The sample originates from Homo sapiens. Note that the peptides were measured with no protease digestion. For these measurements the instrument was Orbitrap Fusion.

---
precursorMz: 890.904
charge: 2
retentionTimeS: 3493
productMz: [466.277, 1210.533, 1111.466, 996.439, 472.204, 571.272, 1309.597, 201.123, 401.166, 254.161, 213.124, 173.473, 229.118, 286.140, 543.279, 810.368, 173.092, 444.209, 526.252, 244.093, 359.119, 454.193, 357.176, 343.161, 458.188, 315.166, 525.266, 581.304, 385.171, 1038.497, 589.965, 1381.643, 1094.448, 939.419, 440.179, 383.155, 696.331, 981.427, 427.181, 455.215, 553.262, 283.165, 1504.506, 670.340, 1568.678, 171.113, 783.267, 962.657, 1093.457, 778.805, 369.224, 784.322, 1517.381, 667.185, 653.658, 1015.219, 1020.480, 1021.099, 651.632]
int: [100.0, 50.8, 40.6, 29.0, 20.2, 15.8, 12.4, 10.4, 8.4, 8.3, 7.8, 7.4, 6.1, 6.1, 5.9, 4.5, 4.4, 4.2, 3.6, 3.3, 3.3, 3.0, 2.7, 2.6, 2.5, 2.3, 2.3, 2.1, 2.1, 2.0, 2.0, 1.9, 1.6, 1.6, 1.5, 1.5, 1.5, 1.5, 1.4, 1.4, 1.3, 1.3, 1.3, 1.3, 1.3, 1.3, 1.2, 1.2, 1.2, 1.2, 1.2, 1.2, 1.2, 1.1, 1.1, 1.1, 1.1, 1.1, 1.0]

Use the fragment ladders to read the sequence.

The precursor has m/z 890.904 and charge 2+, which gives a neutral mass of 1779.793 Da.

Series: y; read from: C-terminus; start: water plus a proton (19.018):
y2 213.124: +194.106 = a mass that would fit P + P
y3 369.224: +156.100 = R
y4 466.277: +97.053 = P
y5 581.304: +115.027 = D
y6 696.331: +115.027 = D
y7 810.368: +114.037 = N
y8 939.419: +129.051 = E
y9 996.439: +57.020 = G
y10 1111.466: +115.027 = D
y11 1210.533: +99.067 = V
y12 1309.597: +99.064 = V
Last y -> MH+ (whole peptide): 471.20 = a gap (residues unknown)

b fragments, read from the N-terminus, starting with one proton (1.007):
b2 229.118: +228.111 = tentatively D + L/I, or E + V, or M + P, order unknown
b3 286.140: +57.022 = G
b4 401.166: +115.026 = D
b5 472.204: +71.038 = A
b6 571.272: +99.068 = V
b7 670.340: +99.068 = V
b? 1568.678: +898.338 = a gap (residues unknown)
From the last b ion up to MH+ less water: 194.11 = a mass that would fit P + P

Reading, N- to C-terminus: [228.111 Da]GDAVVDGENDDPR[194.106 Da] (unresolved stretches are given as masses).

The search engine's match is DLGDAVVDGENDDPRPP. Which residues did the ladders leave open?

The gap of 228.111 is DL, calculated 228.111.
The gap of 194.106 is PP, calculated 194.106.
Total: 1779.791 Da calculated, 1779.793 Da from the precursor.

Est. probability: 0.99
Peak labels:
m/z 213.124: y(2)
m/z 369.224: y(3)
m/z 466.277: y(4)
m/z 581.304: y(5)
m/z 696.331: y(6)
m/z 810.368: y(7)
m/z 939.419: y(8)
m/z 996.439: y(9)
m/z 1111.466: y(10)
m/z 1210.533: y(11)
m/z 1309.597: y(12)
m/z 229.118: b(2)
m/z 286.140: b(3)
m/z 401.166: b(4)
m/z 472.204: b(5)
m/z 571.272: b(6)
m/z 670.340: b(7)
m/z 1568.678: b(15)
m/z 1093.457: y(10)-H2O
m/z 383.155: b(4)-H2O
m/z 454.193: b(5)-H2O
m/z 553.262: b(6)-H2O
m/z 201.123: a(2)
m/z 444.209: a(5)
m/z 543.279: a(6)
m/z 171.113: internal LG
m/z 244.093: internal EN
m/z 254.161: internal PR
m/z 343.161: internal GDAV
m/z 357.176: internal LGDA
m/z 359.119: internal END